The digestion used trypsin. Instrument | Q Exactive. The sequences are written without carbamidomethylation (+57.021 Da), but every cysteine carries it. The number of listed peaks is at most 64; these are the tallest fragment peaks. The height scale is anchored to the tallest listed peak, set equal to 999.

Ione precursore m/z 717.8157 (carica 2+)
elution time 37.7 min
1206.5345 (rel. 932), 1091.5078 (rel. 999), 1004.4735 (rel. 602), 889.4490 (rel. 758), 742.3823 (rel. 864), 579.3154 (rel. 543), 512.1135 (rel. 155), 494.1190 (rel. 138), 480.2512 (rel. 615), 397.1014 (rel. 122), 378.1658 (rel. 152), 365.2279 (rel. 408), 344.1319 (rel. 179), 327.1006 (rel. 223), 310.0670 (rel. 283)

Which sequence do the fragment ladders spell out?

The precursor sits at m/z 717.8157 with charge 2+, so the neutral mass is 1433.617 Da.

Take water plus a proton (19.018) as the start and read the y series from the C-terminus:
y? 480.2512: +461.2334 = an unassigned stretch
y? 579.3154: +99.0642 = V
y? 742.3823: +163.0669 = Y
y? 889.4490: +147.0667 = F
y? 1004.4735: +115.0245 = D
y? 1091.5078: +87.0343 = S
y? 1206.5345: +115.0267 = D
Last y ion to whole peptide (MH+): 228.09 = possibly M + P, or N + N (order not shown)

Partial sequence: (228.09 Da)DSDFYV(461.2334 Da).

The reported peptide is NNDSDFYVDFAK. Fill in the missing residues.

- NN: calculated 228.086, observed 228.09
- DFAK: calculated 461.227, observed 461.2334
The peptide's calculated mass is 1433.610 Da.

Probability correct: 99%
Peak identities:
  480.2512 y4
  579.3154 y5 +V
  742.3823 y6 +Y
  889.4490 y7 +F
  1004.4735 y8 +D
  1091.5078 y9 +S
  1206.5345 y10 +D
  378.1658 int YVD